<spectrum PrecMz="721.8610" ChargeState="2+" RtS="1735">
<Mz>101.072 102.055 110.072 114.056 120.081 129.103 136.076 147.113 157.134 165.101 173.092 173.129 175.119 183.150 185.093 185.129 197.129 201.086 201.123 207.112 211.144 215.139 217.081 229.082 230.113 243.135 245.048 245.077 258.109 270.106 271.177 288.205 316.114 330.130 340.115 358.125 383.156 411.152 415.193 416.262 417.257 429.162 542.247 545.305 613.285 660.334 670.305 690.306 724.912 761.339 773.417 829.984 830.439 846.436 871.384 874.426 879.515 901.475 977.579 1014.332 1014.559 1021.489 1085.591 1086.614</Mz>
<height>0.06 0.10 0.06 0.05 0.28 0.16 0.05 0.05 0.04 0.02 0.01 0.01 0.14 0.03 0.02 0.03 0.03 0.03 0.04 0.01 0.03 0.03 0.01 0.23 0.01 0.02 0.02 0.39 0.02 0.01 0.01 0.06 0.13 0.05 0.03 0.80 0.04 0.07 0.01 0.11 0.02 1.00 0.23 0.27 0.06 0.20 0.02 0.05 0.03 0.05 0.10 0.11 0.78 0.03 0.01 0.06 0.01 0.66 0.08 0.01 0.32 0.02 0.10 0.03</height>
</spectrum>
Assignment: [+42.0106]-ADEALAGLDEGALR
Est. probability: 99%
Lower-ranked matches: none close
Modifications: acetylation on the N-terminus
Formula: C60H99N17O24
Calculated mass: 1441.7049 Da
Error: +1.8 ppm
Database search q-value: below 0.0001
Source protein: Smoothelin (SMTN, P53814)
Organism: Homo sapiens
Observed mass: 1441.707 Da
Order not shown by the fragments: G11-A12
Identified fragments:
175.119: y1
288.205: y2
416.262: y4
545.305: y5
660.334: y6
773.417: y7
830.439: y8
901.475: y9
1014.559: y10
1085.591: y11
114.056: b1
229.082: b2
358.125: b3
429.162: b4
542.247: b5
613.285: b6
670.305: b7
271.177: y2-NH3
340.115: b3-H2O
411.152: b4-H2O
201.086: a2
330.130: a3
157.134: AL-CO internal
185.129: AL internal
217.081: DE-CO internal
245.077: DE internal
258.109: EGA internal
316.114: DEA internal
102.055: immonium E

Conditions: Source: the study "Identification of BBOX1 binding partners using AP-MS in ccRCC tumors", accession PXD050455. Taxon: Homo sapiens. Tumor lysates were ultracentrifuged and about 60 mg protein was immunoprecipitated with HA-agarose. Eluates in 8M urea were TCA-precipitated, reduced, alkylated, trypsin-digested and C18-desalted. Technical duplicates were run on Easy nLC 1200 with Q Exactive HF. Recorded for this sample: material: cell-derived xenograft tumor; extract: HA-agarose immunoprecipitate, tryptic digest. Enzymatic digestion was performed using trypsin. Run on Q Exactive HF, fragmented with HCD.